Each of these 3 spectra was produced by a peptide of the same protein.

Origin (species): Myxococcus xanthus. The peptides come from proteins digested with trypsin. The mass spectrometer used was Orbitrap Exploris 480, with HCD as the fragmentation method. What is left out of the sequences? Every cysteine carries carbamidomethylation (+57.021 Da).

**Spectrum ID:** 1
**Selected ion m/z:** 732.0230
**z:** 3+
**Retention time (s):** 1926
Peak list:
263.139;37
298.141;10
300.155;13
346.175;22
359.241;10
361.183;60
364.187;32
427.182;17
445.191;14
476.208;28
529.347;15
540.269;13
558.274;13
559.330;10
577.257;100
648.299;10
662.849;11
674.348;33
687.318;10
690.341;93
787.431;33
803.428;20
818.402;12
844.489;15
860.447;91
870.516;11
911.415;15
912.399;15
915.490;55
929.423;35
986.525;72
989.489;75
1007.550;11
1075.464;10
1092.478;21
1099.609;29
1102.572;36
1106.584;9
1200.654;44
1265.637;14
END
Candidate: EVSEIENQYLEGLITDGER, probability 99%
Fragment ions: b3-H2O = 298.141; int LEG = 300.155; y3 = 361.183; b4-H2O = 427.182; b4 = 445.191; y4 = 476.208; b5-H2O = 540.269; b5 = 558.274; y5 = 577.257; b6 = 687.318; y6 = 690.341; y7 = 803.428; y8 = 860.447; b8-H2O = 911.415; b8-NH3 = 912.399; b8 = 929.423; y9 = 989.489; b9-NH3 = 1075.464; b9 = 1092.478; y10 = 1102.572; y11 = 1265.637
Another precursor seems to contribute: YVTLAQLDEALAR (2+), giving b2 = 263.139; y3 = 359.241; b3 = 364.187; y6 = 674.348; y7 = 787.431; y8 = 915.490; y9 = 986.525; y10 = 1099.609; y11 = 1200.654

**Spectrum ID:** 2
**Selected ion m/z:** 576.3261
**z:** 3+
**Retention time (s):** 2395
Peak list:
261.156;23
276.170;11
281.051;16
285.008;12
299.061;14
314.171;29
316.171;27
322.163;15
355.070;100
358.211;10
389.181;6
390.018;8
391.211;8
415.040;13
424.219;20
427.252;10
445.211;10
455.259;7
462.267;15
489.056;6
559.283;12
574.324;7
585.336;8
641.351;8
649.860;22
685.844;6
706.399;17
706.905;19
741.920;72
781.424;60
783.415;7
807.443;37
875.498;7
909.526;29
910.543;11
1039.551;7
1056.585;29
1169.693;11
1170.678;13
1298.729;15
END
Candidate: IMALELFKPFIYNK, probability 99%
Fragment ions: y2 = 261.156; int FK = 276.170; int ALE = 314.171; b3 = 316.171; int PFI = 358.211; y6²⁺ = 391.211; y3 = 424.219; int ALEL = 427.252; int MALE = 445.211; y7²⁺ = 455.259; y9²⁺ = 585.336; y10-NH3²⁺ = 641.351; y10²⁺ = 649.860; y11²⁺ = 706.399; y11²⁺+i = 706.905; y12²⁺ = 741.920; y6 = 781.424; y13²⁺ = 807.443; y7 = 909.526; y8-NH3 = 1039.551; y8 = 1056.585; y9 = 1169.693; y10 = 1298.729

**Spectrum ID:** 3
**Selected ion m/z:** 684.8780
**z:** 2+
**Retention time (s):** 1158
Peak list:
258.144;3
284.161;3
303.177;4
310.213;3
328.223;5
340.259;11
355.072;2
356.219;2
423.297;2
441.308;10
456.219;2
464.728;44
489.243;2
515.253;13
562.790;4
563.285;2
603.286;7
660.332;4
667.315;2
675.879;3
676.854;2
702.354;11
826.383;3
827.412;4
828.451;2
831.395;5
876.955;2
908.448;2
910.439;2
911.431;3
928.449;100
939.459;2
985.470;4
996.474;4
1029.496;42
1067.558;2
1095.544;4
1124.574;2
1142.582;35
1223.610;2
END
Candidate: LIITPEVNGEQR, probability 99%
Fragment ions: y2 = 303.177; int IIT-H2O = 310.213; int IIT = 328.223; b3 = 340.259; b4-H2O = 423.297; b4 = 441.308; y8-NH3²⁺ = 456.219; y8²⁺ = 464.728; y4 = 489.243; y9²⁺ = 515.253; y10-H2O²⁺ = 562.790; y10-NH3²⁺ = 563.285; y5 = 603.286; parent-H2O²⁺ = 675.879; y6 = 702.354; y7 = 831.395; y8-H2O = 910.439; y8-NH3 = 911.431; y8 = 928.449; y9 = 1029.496; y10-H2O = 1124.574; y10 = 1142.582

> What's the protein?
DNA-directed RNA polymerase subunit beta' (rpoC, Q1D7U2).

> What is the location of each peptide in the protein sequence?
IMALELFKPFIYNK (372-385), EVSEIENQYLEGLITDGER (648-666), LIITPEVNGEQR (1161-1172).

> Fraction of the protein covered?
In residues: 45 of 1403, or 3%.